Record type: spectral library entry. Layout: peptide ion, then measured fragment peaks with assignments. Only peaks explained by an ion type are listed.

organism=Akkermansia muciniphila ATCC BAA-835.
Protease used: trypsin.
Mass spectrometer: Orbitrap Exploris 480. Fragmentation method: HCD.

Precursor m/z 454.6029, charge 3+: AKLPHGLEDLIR
476.764=1000[y8++]  815.461=633[y7+]  516.282=546[y9-H2O++]  525.290=373[y9++]  581.832=363[y10++]
645.359=288[y5+]  175.119=177[y1+]  952.522=171[y8+]  110.071=155[imm(H)]  401.289=150[y3+]
645.876=145[y11++]  200.140=136[b2+]  758.442=130[y6+]  572.822=122[y10-H2O++]  431.256=97[y11+++ M+1]
430.924=94[y11+++]  467.758=71[y8-H2O++]
Conf.: near certain

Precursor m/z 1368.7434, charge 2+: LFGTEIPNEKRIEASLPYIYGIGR
1360.233=1000[precursor-NH3++]  1095.119=347[y19++]  868.498=260[y15++]  1359.745=215[precursor-H2O++]  1209.656=153[y11+]
1038.584=127[y18++]  175.119=113[y1+]  938.501=94[y8+]  1338.708=81[y12+]  1527.819=77[b13+]
1238.655=73[y22++]  661.353=65[b6+]  548.272=63[b5+]  643.342=53[b6-H2O+]  402.245=48[y4+]
1030.047=47[b18++]  1451.802=44[y13+]  1001.507=40[b9+]  1285.690=39[b11+]  1051.578=36[y9+]
1798.962=36[b16+]  1138.638=34[y10+]  1735.960=33[y15+]  232.141=31[y2+]  1159.587=30[b20-NH3++]
Conf.: near certain

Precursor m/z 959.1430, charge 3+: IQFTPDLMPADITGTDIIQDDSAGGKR
242.150=1000[b2+]  1193.578=808[y23++]  965.481=795[y19++]  326.171=374[internal-PDL]  389.219=300[b3+]
1318.138=281[y25++ M+1]  1046.527=244[y10+]  1031.003=234[y20++]  933.442=224[y9+]  490.266=197[b4+]
1244.603=191[y24++ M+1]  1533.744=189[y15+]  457.212=181[internal-PDLM]  225.124=179[b2-NH3+]  575.327=172[y6+]
1432.708=169[y14+]  1317.634=151[y25++]  690.355=151[y7+]  1929.953=151[y19+]  805.382=146[y8+]
1159.610=133[y11+]  175.119=130[y1+]  249.122=125[internal-FT]  1274.631=125[y12+]  213.087=121[internal-PD]
276.134=120[internal-QF]  120.081=119[imm(F)]  284.124=106[internal-PAD]  1244.104=105[y24++]  1087.549=95[y21++]
186.087=92[internal-AGG]  946.471=87[b8+]  472.260=82[b4-H2O+]  377.181=82[internal-QFT]  1184.570=80[y23-H2O++]
767.379=72[y15++]  956.477=71[y19-H2O++]  823.914=63[y16++]  1646.835=60[y16+]
Conf.: near certain